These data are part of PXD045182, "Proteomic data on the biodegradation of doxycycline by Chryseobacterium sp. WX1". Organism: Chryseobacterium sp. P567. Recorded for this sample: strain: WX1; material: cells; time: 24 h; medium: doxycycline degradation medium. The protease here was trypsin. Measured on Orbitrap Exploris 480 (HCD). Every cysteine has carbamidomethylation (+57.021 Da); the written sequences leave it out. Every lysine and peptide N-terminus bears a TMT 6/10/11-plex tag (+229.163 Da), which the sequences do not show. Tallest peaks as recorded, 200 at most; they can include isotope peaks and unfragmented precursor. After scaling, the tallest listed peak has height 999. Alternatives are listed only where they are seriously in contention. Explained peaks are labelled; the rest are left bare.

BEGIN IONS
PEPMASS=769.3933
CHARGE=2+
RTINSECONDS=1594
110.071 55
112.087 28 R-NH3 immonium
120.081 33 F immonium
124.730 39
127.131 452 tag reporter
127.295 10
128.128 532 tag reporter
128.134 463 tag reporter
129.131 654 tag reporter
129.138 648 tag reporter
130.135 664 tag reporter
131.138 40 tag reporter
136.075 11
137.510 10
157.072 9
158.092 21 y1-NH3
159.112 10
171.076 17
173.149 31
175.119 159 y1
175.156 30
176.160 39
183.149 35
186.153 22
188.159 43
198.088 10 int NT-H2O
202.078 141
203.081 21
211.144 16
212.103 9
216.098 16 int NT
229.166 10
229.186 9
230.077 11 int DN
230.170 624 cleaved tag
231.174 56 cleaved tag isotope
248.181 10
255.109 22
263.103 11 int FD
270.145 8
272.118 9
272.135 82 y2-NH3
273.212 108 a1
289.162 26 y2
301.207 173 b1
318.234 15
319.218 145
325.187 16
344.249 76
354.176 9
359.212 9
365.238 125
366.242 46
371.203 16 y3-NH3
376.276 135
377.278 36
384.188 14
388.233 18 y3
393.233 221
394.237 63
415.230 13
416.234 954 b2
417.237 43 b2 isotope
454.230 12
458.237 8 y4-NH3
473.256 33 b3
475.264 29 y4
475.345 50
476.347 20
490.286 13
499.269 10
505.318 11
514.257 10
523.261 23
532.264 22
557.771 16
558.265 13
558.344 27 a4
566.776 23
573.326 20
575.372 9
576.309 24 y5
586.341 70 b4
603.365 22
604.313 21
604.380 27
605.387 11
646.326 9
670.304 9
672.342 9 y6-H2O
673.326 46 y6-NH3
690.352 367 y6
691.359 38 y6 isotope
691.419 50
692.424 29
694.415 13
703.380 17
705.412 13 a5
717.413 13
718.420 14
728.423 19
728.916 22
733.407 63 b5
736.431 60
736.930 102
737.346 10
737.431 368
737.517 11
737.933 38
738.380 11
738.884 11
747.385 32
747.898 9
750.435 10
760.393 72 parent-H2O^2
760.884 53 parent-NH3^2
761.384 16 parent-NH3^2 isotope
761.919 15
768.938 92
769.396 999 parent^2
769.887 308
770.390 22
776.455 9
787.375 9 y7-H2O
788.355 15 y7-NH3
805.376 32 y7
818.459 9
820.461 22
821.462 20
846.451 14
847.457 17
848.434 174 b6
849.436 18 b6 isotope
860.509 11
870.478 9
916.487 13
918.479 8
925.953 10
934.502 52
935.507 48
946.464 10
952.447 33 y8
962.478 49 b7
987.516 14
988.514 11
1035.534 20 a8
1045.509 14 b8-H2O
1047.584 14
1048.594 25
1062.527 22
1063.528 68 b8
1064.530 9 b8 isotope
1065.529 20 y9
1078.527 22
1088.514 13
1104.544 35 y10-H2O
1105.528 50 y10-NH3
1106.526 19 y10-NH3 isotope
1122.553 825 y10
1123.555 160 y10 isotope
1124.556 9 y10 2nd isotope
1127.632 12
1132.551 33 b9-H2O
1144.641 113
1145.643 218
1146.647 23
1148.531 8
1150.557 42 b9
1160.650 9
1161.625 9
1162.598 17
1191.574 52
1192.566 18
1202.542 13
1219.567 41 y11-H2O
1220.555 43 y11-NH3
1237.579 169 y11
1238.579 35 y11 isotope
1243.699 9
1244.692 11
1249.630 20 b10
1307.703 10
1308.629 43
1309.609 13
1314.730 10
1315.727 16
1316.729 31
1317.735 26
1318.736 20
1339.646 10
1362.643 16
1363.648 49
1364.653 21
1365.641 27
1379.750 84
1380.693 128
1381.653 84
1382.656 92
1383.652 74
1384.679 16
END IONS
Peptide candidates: {"AN[+0.9840]GLFDNTSVNR": 0.99}
Modifications: deamidation on N2
Monoisotopic mass: 1536.7735 Da
Precursor error: -1.0 ppm
Explained intensity: 67%
Bonds covered: 11 of 11
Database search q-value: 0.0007
Source protein: TonB-dependent receptor (EG352_05760, A0AAD1DUP7)
Measured neutral mass: 1536.772 Da
Residues the ladder does not order: none